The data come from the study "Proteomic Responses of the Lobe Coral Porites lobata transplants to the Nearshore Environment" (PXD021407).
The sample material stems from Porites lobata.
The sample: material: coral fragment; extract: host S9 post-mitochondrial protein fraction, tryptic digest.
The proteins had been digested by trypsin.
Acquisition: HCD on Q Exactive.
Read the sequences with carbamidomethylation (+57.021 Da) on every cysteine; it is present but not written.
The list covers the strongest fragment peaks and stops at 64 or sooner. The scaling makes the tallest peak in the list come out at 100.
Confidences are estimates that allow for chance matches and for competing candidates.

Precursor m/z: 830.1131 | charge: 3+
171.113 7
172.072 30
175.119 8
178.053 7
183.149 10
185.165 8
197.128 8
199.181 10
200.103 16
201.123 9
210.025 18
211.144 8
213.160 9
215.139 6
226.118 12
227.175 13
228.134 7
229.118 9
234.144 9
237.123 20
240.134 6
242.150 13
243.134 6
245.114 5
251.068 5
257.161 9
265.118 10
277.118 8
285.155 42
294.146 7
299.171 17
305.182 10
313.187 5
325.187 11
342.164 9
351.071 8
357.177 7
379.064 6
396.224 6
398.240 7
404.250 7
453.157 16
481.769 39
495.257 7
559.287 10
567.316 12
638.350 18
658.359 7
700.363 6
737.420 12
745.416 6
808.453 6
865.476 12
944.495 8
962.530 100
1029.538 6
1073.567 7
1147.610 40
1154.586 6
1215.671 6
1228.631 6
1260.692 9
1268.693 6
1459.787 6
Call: GNIINMSSLVAQIGQPGAVAYVASK [99%]
Elemental formula: C109H182N30O34S; Share of listed intensity explained: 70%
Peak labels: 171.113 (int. VA); 172.072 (b2); 185.165 (int. LV-CO); 199.181 (int. II-CO); 200.103 (int. AQ); 201.123 (int. SL); 213.160 (int. LV); 226.118 (int. QP); 227.175 (int. II); 228.134 (int. NI); 234.144 (y2); 242.150 (int. QI); 257.161 (a3); 285.155 (b3); 299.171 (int. VAQ); 305.182 (y3); 313.187 (int. AQI); 325.187 (int. PGAV); 396.224 (int. IGQP); 398.240 (b4); 404.250 (y4); 481.769 (y10^2+); 495.257 (b5-NH3); 559.287 (int. PGAVAY); 567.316 (y5); 638.350 (y6); 737.420 (y7); 808.453 (y8); 865.476 (y9); 962.530 (y10); 1029.538 (b10); 1073.567 (y11-NH3); 1147.610 (y12); 1228.631 (b12); 1260.692 (y13); 1459.787 (y15)